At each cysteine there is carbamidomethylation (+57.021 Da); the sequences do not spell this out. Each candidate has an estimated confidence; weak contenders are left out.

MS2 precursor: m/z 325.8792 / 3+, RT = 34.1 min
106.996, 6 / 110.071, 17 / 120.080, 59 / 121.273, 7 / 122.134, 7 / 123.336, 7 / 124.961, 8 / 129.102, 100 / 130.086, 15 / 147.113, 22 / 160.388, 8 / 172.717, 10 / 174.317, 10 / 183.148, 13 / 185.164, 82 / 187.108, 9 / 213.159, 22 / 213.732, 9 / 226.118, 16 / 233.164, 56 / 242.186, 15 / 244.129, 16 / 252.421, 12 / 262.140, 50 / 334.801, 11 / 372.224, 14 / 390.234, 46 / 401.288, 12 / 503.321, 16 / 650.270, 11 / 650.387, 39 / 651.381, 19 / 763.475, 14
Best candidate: LVLFIKDK (confidence 99%)
Mods: none | Chemical formula: C48H82N10O11 | Error: -0.7 ppm | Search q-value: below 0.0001 | Species: Saccharomyces cerevisiae | Residues whose order the peaks leave open: L1-V2
Peaks accounted for: 129.10 y1-18; 185.16 a2; 120.08 immonium F; 262.14 y2; 390.23 y3; 650.39 y5; 213.16 b2; 147.11 y1; 503.32 y4; 244.13 y2-18; 242.19 internal-IK; 130.09 y1-17; 372.22 y3-18; 763.48 y6; 187.11 y3-17^2

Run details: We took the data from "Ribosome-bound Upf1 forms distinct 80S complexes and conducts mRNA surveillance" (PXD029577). The sample material stems from Saccharomyces cerevisiae. Conditions of this sample: method: Orbitrap Fusion Lumos, C-terminal FLAG tag dataset. Proteolysis: trypsin.